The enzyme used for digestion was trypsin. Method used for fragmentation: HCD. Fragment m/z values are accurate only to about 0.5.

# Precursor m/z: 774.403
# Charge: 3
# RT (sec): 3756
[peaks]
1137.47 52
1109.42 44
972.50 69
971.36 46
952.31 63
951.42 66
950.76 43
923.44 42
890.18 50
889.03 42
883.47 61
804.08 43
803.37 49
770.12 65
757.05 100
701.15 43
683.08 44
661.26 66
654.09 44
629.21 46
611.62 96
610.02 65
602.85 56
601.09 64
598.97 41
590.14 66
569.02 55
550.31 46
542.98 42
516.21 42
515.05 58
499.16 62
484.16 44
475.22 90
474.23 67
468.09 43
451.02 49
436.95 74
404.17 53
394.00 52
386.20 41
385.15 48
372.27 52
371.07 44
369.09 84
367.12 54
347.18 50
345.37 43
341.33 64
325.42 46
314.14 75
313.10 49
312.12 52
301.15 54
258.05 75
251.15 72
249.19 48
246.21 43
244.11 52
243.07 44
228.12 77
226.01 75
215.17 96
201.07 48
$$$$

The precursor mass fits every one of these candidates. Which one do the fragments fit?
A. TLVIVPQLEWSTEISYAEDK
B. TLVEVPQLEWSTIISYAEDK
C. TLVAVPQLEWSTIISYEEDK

Selected: C, TLVAVPQLEWSTIISYEEDK.

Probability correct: 0.99
Fragment assignments: 683.08 = y5, 770.12 = y6 +S, 883.47 = y7 +I, 215.17 = b2 +TL, 314.14 = b3 +V, 385.15 = b4 +A, 484.16 = b5 +V, 951.42 = b9, 1137.47 = b10 +W